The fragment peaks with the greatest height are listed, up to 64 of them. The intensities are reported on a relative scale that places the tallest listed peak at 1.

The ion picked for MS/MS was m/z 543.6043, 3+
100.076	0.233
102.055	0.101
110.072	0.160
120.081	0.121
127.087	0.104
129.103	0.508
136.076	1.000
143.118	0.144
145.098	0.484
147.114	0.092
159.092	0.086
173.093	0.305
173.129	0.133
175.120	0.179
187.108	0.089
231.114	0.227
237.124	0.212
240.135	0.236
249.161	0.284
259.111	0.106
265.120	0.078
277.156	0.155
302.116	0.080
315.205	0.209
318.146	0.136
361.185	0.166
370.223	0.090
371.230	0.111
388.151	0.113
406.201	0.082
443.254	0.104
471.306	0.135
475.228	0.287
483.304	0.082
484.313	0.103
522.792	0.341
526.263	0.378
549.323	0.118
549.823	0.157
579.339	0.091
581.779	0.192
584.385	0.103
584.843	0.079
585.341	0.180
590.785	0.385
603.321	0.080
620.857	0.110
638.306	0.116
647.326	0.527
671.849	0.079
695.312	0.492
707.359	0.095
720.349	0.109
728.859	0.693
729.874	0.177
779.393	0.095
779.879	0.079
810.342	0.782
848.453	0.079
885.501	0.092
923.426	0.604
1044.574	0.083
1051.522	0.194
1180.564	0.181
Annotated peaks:
175.12: y1 +R
361.19: y3 +GE
475.23: y4 +N
695.31: y6 +GY
810.34: y7 +D
923.43: y8 +I
1051.52: y9 +K
526.26: y9 2+
1180.56: y10 +E
590.79: y10 2+
647.33: y11 2+ +L
728.86: y12 2+ +Y
173.09: b2 +AT
581.78: y10-H2O 2+
720.35: y12-NH3 2+
318.15: b3-H2O
145.10: a2
237.12: TY-CO internal
249.16: YL-CO internal
265.12: TY internal
277.16: YL internal
371.23: LEK internal
406.20: YLE internal
484.31: LEKI internal
102.06: Imm-E
136.08: Imm-Y
Hits:
  ATYLEKIDGYNGER - firm
Modified residues: none; Formula: C71H109N19O25; Precursor error: +4.2 ppm; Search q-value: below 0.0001; Protein match: Toluene tolerance family protein (DVU_1243, Q72CP0); Species: Nitratidesulfovibrio vulgaris; Neutral mass: 1627.791 Da; Order not fixed by the main ion series: A1-T2, G9-Y10, G12-E13

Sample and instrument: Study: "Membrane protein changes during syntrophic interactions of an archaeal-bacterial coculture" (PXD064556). Organisms in this study: Nitratidesulfovibrio vulgaris str. Hildenborough and Methanococcus maripaludis S2. Enzyme: trypsin. Recorded with HCD fragmentation (instrument: Orbitrap Exploris 480).